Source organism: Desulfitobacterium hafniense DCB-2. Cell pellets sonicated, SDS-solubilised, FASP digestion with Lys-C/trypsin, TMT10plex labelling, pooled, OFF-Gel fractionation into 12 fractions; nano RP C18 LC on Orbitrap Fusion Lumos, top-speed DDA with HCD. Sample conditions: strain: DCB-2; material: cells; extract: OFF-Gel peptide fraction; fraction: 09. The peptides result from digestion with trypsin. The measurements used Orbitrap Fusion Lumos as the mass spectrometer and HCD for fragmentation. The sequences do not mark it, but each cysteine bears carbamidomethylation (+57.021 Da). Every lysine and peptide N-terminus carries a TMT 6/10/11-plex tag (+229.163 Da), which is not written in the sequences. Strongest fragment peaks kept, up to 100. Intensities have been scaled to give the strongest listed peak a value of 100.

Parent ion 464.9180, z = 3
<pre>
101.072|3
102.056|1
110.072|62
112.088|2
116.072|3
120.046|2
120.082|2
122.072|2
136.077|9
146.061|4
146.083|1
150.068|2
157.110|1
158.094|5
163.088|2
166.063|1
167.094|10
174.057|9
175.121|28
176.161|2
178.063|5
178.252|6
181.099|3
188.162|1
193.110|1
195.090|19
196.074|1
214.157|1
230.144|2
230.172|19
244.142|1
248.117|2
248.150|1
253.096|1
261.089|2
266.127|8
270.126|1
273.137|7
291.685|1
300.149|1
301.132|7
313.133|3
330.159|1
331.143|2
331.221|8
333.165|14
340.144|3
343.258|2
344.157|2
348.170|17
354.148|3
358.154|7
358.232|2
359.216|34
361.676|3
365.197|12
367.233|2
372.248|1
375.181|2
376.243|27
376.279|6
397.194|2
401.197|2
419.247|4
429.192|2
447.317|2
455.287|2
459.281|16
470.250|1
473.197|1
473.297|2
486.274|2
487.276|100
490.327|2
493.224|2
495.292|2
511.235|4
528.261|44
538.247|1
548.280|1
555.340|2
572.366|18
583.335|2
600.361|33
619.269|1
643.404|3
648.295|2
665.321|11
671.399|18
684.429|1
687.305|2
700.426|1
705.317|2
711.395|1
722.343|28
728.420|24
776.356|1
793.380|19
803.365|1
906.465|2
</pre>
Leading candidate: EQLAGHYW(+3.99)R
Assignment confidence: 0.90
Alternative assignments: none found
Mods: oxidation to kynurenine on W8 | Elemental formula: C60[13C]4H94N17[15N]O17 | Precursor error: +12.4 ppm | Matched intensity: 81% | From protein: Uncharacterized protein (Dhaf_1151, B8G0Z5) | Species: Desulfitobacterium hafniense
Ion assignments:
101.072: immonium Q
102.056: immonium E
110.072: immonium H
112.088: immonium R-17
136.077: immonium Y
157.110: y_1-18
158.094: y_1-17
167.094: internal-GH-28
175.121: y_1
195.090: internal-GH
230.172: intact tag
266.127: internal-AGH
273.137: internal-HY-28
301.132: internal-HY
331.221: a_1
333.165: y_4(2+)
348.170: y_2-17
354.148: internal-YW(+3.99)
358.154: internal-GHY
359.216: b_1
361.676: y_5(2+)
365.197: y_2
397.194: y_6(2+)
429.192: internal-AGHY
459.281: a_2
470.250: b_2-17
487.276: b_2
511.235: y_3-17
528.261: y_3
572.366: a_3
583.335: b_3-17
600.361: b_3
643.404: a_4
648.295: y_4-17
665.321: y_4
671.399: b_4
700.426: a_5
705.317: y_5-17
711.395: b_5-17
722.343: y_5
728.420: b_5
776.356: y_6-17
793.380: y_6
906.465: y_7